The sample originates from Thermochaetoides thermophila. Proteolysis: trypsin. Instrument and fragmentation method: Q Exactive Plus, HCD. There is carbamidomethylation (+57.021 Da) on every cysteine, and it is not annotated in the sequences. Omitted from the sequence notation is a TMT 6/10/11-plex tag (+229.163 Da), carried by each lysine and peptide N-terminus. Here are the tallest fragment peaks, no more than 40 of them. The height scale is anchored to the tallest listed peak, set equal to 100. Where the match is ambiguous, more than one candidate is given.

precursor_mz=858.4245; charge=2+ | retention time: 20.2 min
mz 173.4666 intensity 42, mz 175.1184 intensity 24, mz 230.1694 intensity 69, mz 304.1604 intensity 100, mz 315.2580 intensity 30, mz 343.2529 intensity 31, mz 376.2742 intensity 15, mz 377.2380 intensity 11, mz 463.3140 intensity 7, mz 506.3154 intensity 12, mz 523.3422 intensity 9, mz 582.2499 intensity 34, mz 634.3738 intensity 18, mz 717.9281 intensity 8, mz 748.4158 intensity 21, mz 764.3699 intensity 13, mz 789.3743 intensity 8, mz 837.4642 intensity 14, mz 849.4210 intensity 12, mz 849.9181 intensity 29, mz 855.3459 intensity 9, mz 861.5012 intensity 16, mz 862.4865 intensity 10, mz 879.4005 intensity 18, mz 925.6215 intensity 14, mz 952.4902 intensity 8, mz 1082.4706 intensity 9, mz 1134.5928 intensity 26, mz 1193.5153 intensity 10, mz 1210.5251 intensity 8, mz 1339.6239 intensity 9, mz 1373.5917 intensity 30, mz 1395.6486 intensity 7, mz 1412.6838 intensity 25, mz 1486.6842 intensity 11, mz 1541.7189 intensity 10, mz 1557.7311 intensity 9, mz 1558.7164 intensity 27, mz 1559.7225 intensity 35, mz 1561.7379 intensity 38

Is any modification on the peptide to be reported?
No reportable modification.

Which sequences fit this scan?
IYQNLGTDYDER
Estimated confidence: near certain
Competing matches: n/a

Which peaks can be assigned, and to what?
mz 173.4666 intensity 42 ?, mz 175.1184 intensity 24 y1, mz 230.1694 intensity 69 whole tag, mz 304.1604 intensity 100 y2, mz 315.2580 intensity 30 a1, mz 343.2529 intensity 31 b1, mz 376.2742 intensity 15 ?, mz 377.2380 intensity 11 ?, mz 463.3140 intensity 7 ?, mz 506.3154 intensity 12 b2, mz 523.3422 intensity 9 ?, mz 582.2499 intensity 34 y4, mz 634.3738 intensity 18 b3, mz 717.9281 intensity 8 ?, mz 748.4158 intensity 21 b4, mz 764.3699 intensity 13 ?, mz 789.3743 intensity 8 ?, mz 837.4642 intensity 14 ?, mz 849.4210 intensity 12 precursor-H2O 2+, mz 849.9181 intensity 29 ?, mz 855.3459 intensity 9 y7, mz 861.5012 intensity 16 b5, mz 862.4865 intensity 10 ?, mz 879.4005 intensity 18 ?, mz 925.6215 intensity 14 ?, mz 952.4902 intensity 8 ?, mz 1082.4706 intensity 9 y9, mz 1134.5928 intensity 26 b8, mz 1193.5153 intensity 10 ?, mz 1210.5251 intensity 8 y10, mz 1339.6239 intensity 9 ?, mz 1373.5917 intensity 30 y11, mz 1395.6486 intensity 7 b10-NH3, mz 1412.6838 intensity 25 b10, mz 1486.6842 intensity 11 ?, mz 1541.7189 intensity 10 b11, mz 1557.7311 intensity 9 ?, mz 1558.7164 intensity 27 ?, mz 1559.7225 intensity 35 ?, mz 1561.7379 intensity 38 ?

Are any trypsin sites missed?
Count: 0.

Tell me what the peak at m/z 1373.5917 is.
The ion y11 accounts for m/z 1373.5917: the last 11 residues (YQNLGTDYDER), charge 1+.

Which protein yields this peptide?
Prohibitin (CTHT_0063420, G0SEE1, Chaetomium thermophilum), residues 106 to 117.

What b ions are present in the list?
b1, b2, b3, b4, b5, b8, b10 and b11.